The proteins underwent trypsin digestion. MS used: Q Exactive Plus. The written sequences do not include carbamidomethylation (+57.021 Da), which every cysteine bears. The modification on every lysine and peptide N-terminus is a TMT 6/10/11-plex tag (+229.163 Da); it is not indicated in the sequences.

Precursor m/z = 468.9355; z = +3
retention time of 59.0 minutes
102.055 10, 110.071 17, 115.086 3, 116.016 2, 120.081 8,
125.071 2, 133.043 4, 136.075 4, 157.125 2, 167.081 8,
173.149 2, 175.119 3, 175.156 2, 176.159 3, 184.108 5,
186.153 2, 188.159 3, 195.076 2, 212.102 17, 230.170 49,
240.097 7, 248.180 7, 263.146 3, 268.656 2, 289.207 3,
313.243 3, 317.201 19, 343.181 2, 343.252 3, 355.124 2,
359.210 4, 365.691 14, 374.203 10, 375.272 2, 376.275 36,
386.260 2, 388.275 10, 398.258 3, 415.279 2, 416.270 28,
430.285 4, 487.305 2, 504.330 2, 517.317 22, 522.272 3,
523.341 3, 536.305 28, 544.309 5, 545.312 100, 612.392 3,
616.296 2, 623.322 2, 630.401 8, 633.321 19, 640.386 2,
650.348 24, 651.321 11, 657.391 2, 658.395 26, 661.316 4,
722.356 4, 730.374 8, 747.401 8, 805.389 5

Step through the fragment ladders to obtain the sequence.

From precursor m/z 468.9355 and charge 3+, the neutral mass comes to 1403.785 Da.

y series | from C-terminus | start H2O + H+ (19.018):
y1 376.275: +357.257 = K(+229.16)
y2 536.305: +160.030 = C(+57.02)
y3 650.348: +114.043 = N
y4 747.401: +97.053 = P
Interval from the last y ion to the full peptide (MH+): 657.39 = a stretch that the mass alone does not identify

Here is the b series, read from the N-terminus and starting from a proton (1.007):
b1 317.201: +316.194 = S with the terminal +229.16
b2 416.270: +99.069 = V
b3 545.312: +129.042 = E
b4 658.395: +113.083 = L/I

The peptide comes out as SVELPNCK, calculated mass 1403.785 Da. The masses do not tell L from I, so that choice is not read from the ladders.

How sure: confident
Peak annotations:
y1: 376.275
y2: 536.305
y2^2+: 268.656
y3: 650.348
y4: 747.401
y4^2+: 374.203
b1: 317.201
b2: 416.270
b3: 545.312
b4: 658.395
y3-17: 633.321
y4-17: 730.374
y4-17^2+: 365.691
b2-18: 398.258
b4-18: 640.386
a1: 289.207
a2: 388.275
a3: 517.317
a4: 630.401
internal PN-28: 184.108
internal PN: 212.102
immonium E: 102.055
immonium C(cam): 133.043
tag ion: 230.170